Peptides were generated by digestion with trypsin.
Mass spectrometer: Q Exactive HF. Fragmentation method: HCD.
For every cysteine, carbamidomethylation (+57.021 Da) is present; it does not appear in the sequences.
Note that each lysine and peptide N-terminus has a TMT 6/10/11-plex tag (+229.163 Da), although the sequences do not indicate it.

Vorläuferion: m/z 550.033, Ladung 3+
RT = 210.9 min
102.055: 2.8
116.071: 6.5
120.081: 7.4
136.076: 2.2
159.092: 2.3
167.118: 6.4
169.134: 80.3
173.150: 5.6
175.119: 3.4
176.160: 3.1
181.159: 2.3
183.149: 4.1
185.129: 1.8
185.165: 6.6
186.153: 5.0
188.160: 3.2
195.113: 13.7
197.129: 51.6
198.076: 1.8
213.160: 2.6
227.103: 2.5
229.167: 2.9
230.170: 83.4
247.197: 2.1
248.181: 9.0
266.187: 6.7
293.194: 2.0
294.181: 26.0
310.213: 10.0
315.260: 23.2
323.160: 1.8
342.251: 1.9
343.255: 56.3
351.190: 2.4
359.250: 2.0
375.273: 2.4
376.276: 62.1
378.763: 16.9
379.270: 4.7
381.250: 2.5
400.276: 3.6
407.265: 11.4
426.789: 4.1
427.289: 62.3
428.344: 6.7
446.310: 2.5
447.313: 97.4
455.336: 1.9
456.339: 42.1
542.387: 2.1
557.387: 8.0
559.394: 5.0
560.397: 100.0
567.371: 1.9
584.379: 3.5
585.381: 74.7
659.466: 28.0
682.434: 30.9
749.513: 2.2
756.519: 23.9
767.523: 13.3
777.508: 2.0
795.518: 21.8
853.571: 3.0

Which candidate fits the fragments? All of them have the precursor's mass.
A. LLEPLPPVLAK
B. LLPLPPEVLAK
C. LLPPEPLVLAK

LLEPLPPVLAK, option A.

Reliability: 99%
Ions assigned:
Imm-E: 102.055
internal PP-CO: 167.118
internal PV-CO: 169.134
internal LA: 185.129
internal VL-CO: 185.165
internal PP: 195.113
internal PV: 197.129
internal VL: 213.160
internal EP: 227.103
intact tag: 230.170
internal PPV: 294.181
internal PVL: 310.213
a1: 315.260
b1: 343.255
y1-NH3: 359.250
y1: 376.276
y5++: 378.763
internal PVLA: 381.250
internal LPPV: 407.265
y6++: 427.289
a2: 428.344
y2: 447.313
b2: 456.339
y3-H2O: 542.387
a3: 557.387
y3: 560.397
b3-H2O: 567.371
b3: 585.381
y4: 659.466
b4: 682.434
y5: 756.519
a5: 767.523
b5-H2O: 777.508
b5: 795.518
y6: 853.571